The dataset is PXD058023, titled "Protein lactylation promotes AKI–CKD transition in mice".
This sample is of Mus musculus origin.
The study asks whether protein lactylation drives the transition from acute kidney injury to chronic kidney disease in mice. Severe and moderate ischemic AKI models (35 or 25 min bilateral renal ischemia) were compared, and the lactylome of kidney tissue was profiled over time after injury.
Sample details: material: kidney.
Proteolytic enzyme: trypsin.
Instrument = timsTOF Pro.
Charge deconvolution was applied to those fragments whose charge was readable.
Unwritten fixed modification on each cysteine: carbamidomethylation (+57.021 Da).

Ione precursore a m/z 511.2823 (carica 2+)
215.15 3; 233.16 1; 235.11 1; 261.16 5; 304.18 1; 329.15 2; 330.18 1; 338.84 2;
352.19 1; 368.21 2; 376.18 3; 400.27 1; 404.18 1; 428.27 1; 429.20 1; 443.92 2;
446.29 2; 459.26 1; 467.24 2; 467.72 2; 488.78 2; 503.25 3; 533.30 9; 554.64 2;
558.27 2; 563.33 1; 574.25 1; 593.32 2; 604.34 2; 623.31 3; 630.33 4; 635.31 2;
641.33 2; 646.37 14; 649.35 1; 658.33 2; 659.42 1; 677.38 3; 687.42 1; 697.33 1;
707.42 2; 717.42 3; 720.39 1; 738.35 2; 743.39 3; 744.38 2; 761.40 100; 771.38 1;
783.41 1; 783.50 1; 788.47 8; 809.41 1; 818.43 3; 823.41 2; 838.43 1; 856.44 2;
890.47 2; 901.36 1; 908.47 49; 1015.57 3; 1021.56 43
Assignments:
533.30,y_4
646.37,y_5
761.40,y_6
908.47,y_7
261.16,b_2
376.18,b_3
818.43,b_6
743.39,y_6-H2O
744.38,y_6-NH3
890.47,y_7-H2O
233.16,a_2
1021.56,p
558.27,int DIK[hydroxyisobutyryl]D
Top hit: IFDIK[hydroxyisobutyryl]DGK
Estimated probability: 0.85
Alternative assignments: n/a
Mods: hydroxyisobutyrylation on K5
Precursor mass error: +0.9 ppm
Intensity explained: 73%
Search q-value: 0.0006
Protein's organism: Mus musculus
Observed mass: 1020.550 Da
Order not fixed by the main ion series: K5-D6, G7-K8